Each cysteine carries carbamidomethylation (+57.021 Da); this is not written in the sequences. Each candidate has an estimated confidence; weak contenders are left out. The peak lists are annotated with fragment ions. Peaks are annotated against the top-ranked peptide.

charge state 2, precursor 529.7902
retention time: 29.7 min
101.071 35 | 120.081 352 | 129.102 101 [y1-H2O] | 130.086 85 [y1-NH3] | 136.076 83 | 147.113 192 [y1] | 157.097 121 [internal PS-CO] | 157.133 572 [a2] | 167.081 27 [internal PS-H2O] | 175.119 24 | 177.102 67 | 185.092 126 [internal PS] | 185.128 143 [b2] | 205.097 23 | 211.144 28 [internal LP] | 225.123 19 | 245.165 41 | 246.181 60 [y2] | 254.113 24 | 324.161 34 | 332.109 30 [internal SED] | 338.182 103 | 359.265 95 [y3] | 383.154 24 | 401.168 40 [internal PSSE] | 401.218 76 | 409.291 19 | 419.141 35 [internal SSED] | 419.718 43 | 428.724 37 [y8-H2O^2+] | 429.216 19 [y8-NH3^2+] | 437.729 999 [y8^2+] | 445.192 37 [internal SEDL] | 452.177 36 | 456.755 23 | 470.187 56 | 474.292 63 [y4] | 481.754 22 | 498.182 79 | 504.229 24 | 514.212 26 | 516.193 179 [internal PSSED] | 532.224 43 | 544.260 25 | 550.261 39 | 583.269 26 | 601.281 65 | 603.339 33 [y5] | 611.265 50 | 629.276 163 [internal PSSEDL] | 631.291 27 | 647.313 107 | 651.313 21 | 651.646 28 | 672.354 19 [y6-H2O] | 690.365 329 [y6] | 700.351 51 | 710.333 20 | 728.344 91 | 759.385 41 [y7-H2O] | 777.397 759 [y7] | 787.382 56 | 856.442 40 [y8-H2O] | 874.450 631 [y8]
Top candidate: ALPSSEDLVK
Assignment confidence: 99%
Mods: none
Calculated monoisotopic mass: 1057.5655 Da
Precursor error: +0.3 ppm
Backbone bonds with an ion: 8 of 9
Protein's organism: Homo sapiens
Observed mass: 1057.566 Da
Order taken from the database: A1-L2

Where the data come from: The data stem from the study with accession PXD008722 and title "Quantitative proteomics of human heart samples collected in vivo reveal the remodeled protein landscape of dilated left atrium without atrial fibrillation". The material is from Homo sapiens. Tissue homogenized, TCA precipitated, reduced/alkylated, Lys-C/trypsin in-solution digest, C18 SepPak desalting, high-pH reversed-phase prefractionation into 12 fractions; nano-LC C18 1 h gradient, Q Exactive HF, positive ESI, data-dependent Top12 HCD. Sample conditions: material: right atrium biopsy; clinical group: mitral valve regurgitation; fraction: 1. The digestion used trypsin. Fragmentation technique: HCD.